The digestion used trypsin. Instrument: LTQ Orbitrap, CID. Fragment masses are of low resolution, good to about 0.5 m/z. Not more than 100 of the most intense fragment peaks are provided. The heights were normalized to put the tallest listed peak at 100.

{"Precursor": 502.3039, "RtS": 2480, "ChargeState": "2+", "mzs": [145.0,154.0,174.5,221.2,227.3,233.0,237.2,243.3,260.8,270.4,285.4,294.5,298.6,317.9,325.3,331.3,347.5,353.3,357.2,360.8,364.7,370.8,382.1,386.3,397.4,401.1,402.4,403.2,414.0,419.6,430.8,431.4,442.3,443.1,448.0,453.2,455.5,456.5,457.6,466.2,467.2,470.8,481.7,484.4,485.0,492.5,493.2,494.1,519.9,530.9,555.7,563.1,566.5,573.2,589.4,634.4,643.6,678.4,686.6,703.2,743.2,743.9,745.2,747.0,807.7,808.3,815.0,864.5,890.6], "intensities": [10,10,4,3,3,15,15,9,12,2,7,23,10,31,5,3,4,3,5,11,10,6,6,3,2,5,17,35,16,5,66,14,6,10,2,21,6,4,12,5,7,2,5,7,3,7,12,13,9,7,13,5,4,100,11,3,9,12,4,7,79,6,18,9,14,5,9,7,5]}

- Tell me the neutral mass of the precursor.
  1002.593 Da; that is (m/z − 1.00728) times 2.

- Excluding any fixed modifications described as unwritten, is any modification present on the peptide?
  None to report.

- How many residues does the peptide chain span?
  The peptide has 9 residues.

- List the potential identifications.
  1) LFGLPTSIR | 90%

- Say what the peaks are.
  233.0 a2; 260.8 b2; 317.9 b3; 430.8 b4; 493.2 precursor-H2O^2; 573.2 y5; 743.2 y7

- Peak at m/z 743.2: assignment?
  Assignment for m/z 743.2: y7, i.e. the last 7 residues (GLPTSIR), charge 1+.

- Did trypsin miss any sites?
  It has none.

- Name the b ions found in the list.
  b2, b3 and b4.

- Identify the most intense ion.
  m/z 573.2 corresponds to y5, i.e. the last 5 residues (PTSIR), charge 1+.